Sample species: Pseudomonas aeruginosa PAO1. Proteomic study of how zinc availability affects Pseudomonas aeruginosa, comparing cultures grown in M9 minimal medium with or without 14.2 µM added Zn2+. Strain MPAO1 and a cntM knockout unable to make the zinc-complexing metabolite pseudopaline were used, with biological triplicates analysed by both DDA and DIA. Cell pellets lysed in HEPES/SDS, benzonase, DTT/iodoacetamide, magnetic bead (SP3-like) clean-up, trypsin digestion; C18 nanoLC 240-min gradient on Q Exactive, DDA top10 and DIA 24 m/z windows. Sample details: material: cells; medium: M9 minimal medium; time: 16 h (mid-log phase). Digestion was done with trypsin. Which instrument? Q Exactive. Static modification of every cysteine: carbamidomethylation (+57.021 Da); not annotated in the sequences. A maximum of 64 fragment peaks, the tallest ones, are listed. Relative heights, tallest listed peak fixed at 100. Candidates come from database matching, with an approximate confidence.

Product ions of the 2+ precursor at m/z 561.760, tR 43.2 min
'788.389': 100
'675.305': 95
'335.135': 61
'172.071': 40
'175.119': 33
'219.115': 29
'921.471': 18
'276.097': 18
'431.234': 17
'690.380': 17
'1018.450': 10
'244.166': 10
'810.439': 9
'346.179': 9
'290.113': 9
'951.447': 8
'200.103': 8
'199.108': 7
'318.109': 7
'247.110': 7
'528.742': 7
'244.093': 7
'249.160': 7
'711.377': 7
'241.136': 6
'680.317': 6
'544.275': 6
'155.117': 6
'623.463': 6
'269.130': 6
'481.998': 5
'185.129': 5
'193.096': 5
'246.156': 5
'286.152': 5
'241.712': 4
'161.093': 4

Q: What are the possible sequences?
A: NGYLDEQQR
Match confidence: almost certain
Close rivals: -

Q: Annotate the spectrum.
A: 175.119 -> y1, 431.234 -> y3, 675.305 -> y5, 788.389 -> y6, 951.447 -> y7, 172.071 -> b2, 335.135 -> b3, 286.152 -> y2-NH3, 318.109 -> b3-NH3